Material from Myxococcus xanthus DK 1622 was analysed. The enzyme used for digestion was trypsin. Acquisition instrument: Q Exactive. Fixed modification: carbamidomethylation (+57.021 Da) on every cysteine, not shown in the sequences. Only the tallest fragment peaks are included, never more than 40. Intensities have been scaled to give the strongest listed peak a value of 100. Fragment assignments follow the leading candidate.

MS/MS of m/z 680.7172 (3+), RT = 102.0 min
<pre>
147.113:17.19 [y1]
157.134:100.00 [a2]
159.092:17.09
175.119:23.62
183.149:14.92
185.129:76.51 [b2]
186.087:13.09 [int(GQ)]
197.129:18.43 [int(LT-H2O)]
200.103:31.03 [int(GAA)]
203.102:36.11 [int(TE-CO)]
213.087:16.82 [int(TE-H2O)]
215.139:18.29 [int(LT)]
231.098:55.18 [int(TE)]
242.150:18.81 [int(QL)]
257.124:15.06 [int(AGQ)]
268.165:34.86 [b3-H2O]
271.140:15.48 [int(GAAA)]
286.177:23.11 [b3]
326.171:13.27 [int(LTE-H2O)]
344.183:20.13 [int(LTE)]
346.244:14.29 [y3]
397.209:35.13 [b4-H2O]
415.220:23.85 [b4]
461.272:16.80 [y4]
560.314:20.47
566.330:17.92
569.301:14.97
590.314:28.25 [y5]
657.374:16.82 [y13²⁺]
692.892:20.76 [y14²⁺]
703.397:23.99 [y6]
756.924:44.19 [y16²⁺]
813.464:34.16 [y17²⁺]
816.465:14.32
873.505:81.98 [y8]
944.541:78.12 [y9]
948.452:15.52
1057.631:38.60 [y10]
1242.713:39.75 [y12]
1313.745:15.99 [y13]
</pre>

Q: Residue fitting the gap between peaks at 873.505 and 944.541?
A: They sit 71.036 apart, and that matches alanine (A) (residue mass 71.037).

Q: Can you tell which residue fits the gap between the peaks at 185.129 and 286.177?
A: The observed gap, 101.048, agrees with the residue mass of threonine (T), 101.048.

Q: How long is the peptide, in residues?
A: 21 residues long.

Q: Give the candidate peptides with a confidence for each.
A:
  ALTELGAAAGQLAGLIEDAKK	confident, 99%

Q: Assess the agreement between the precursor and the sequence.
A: The theoretical value, m/z 680.7160, yields a relative error of +1.7 ppm.

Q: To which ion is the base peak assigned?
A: What appears at m/z 157.134 is a2, namely the first 2 residues (AL), charge 1+, minus CO.

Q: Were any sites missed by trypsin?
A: The sequence shows 1: after K20.